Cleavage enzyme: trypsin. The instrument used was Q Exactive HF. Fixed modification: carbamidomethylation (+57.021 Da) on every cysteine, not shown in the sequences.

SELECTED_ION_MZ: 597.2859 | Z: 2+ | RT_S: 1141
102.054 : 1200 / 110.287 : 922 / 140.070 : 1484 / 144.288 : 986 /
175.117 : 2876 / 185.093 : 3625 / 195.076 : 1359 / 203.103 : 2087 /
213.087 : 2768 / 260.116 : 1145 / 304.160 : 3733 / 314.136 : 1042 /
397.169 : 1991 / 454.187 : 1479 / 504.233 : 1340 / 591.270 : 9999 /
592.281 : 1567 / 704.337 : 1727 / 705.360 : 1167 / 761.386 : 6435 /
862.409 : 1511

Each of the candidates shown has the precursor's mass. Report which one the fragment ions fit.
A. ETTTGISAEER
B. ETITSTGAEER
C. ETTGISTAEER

A, sequence ETTTGISAEER. Matched b and y ions per candidate: 6 for A, 3 for B and 4 for C.

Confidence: very strong
Fragment ions: y1 = 175.117, y2 = 304.160, y4 = 504.233, y5 = 591.270, y7 = 761.386, y8 = 862.409, b2-H2O = 213.087, b3-H2O = 314.136, a1 = 102.054, a2 = 203.103